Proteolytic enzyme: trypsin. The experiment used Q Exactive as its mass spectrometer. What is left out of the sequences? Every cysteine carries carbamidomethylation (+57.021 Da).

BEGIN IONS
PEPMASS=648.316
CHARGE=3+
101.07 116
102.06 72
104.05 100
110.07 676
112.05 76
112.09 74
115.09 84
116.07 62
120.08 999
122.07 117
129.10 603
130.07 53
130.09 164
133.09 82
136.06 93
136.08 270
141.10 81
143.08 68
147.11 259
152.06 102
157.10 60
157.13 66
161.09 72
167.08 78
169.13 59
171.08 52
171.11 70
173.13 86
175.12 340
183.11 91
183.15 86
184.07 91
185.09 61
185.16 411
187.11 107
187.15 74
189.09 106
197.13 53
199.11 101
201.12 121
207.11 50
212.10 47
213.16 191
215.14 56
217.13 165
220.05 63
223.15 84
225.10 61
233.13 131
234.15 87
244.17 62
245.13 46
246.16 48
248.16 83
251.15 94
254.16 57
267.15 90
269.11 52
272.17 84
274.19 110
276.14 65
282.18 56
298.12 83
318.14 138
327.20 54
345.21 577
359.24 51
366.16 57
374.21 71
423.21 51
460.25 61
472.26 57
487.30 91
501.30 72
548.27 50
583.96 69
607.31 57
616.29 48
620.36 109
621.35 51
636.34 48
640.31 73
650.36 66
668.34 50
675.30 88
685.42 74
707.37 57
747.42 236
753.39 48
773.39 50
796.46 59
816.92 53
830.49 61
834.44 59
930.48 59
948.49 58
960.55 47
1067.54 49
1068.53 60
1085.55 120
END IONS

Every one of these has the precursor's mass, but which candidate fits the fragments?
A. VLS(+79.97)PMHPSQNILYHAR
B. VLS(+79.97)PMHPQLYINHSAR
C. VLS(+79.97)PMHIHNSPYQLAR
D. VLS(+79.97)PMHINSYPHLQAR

Option C. Matches (b and y ions) = 4 for A, 4 for B, 12 for C and 7 for D.

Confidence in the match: very high, 98%
Fragment assignments:
110.07: immonium H
185.16: a2+
175.12: y1+
136.08: immonium Y
747.42: y6+
213.16: b2+
1085.55: y9+
101.07: immonium Q
104.05: immonium M
487.30: y4+
112.09: immonium R-NH3
374.21: y6++
650.36: y5+
1068.53: y9-NH3+
930.48: y8-H2O+
834.44: y7+
948.49: y8+
366.16: internal PMH
282.18: b3-H3PO4+
816.92: y14-H3PO4++
359.24: y3+
668.34: y11++
773.39: y13-H2O++
1067.54: y9-H2O+
246.16: y2+